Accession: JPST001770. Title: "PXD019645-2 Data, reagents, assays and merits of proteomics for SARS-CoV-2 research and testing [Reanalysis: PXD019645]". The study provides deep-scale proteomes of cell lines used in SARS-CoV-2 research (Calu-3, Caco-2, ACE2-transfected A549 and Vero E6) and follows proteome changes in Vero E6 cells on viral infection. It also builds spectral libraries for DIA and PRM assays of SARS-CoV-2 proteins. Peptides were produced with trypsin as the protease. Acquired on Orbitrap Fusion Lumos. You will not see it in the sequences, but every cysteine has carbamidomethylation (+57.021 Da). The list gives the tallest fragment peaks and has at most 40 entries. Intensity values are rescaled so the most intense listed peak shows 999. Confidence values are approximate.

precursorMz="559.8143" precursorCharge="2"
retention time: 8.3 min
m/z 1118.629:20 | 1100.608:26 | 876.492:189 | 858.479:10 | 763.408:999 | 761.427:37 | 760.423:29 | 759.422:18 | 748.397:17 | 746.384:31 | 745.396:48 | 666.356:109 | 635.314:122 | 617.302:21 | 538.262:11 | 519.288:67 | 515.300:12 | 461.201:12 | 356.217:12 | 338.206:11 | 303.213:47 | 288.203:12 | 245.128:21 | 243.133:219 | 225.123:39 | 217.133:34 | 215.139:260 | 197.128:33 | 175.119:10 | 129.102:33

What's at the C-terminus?
Lysine, i.e. K.

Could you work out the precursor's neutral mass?
The calculation (m/z − 1.00728) × 2 returns 1117.614 Da.

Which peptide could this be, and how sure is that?
EILPFTDRK (confidence 0.99)

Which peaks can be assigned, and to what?
* 303.213 = y(2)
* 519.288 = y(4)
* 666.356 = y(5)
* 763.408 = y(6)
* 876.492 = y(7)
* 243.133 = b(2)
* 356.217 = b(3)
* 129.102 = y(1)-18
* 745.396 = y(6)-18
* 746.384 = y(6)-17
* 858.479 = y(7)-18
* 225.123 = b(2)-18
* 338.206 = b(3)-18
* 215.139 = a(2)
* 217.133 = int PF-28
* 245.128 = int PF
* 461.201 = int PFTD
* 617.302 = int PFTDR

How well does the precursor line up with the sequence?
The theoretical m/z is 559.8139, which gives an error of +0.8 ppm.